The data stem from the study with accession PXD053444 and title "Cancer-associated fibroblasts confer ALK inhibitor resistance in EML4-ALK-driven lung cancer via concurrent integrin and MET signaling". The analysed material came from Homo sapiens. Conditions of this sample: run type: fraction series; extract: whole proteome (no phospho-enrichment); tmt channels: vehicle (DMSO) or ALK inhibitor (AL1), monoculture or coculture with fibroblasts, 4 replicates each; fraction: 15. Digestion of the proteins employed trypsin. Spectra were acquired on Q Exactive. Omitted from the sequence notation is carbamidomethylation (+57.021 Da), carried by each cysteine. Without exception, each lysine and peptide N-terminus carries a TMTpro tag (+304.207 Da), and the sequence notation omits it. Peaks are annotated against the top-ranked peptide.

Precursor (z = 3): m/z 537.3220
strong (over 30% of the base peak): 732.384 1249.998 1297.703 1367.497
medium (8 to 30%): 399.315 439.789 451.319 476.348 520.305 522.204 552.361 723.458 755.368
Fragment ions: 451.319 (y1 +K) | 552.361 (y2 +T) | 439.789 (y5²⁺ +GRI) | 520.305 (b3 +GTG) | 732.384 (b5 +PD)
Top hit: GTGPDGRITK (0.90)
Chemical formula: C57[13C]14H122N16[15N]4O21; Precursor mass error: -0.2 ppm; Backbone bonds with an ion: 4 of 9; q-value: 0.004; Protein match: Dihydrolipoyllysine-residue acetyltransferase component of pyruvate dehydrogenase complex, mitochondrial (DLAT, P10515); Position in protein: 377-386; Taxon: Homo sapiens